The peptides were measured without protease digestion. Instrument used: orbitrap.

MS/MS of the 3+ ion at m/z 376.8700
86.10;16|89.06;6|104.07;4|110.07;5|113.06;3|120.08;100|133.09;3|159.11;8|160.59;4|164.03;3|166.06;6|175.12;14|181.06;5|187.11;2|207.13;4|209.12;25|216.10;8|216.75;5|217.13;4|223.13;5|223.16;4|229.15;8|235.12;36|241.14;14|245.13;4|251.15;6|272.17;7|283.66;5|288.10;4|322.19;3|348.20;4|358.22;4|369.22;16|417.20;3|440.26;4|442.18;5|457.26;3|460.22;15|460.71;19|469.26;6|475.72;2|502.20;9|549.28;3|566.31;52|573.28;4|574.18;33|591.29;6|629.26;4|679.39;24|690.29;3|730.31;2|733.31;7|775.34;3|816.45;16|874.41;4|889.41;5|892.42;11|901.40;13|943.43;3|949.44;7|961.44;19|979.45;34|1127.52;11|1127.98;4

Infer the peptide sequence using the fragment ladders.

The precursor sits at m/z 376.8700 with charge 3+, so the neutral mass is 1127.588 Da.

Start at 19.018 (water plus a proton) and follow the y series from the C-terminus:
y1 175.12: +156.10 = R
y2 322.19: +147.07 = F
y3 469.26: +147.07 = F
y4 566.31: +97.05 = P
y5 679.39: +113.08 = L/I
y6 816.45: +137.06 = H
Spacing between the final y ion and MH+: 312.15 = unidentified residues

Reading, N- to C-terminus: (312.15 Da)HLPFFR (unresolved stretches are given as masses). L = Leu or Ile.

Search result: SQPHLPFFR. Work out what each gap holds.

312.15: SQP, 312.143 by calculation
The whole peptide comes to 1127.588 Da, against 1127.588 measured.

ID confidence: 0.99
Assigned peaks: [(175.12, "y1+"), (322.19, "y2+"), (469.26, "y3+"), (566.31, "y4+"), (283.66, "y4++"), (679.39, "y5+"), (816.45, "y6+"), (457.26, "y7++"), (216.10, "b2+"), (549.28, "y4-NH3+"), (348.20, "internal PHL"), (86.10, "immonium L/I"), (110.07, "immonium H"), (120.08, "immonium F")]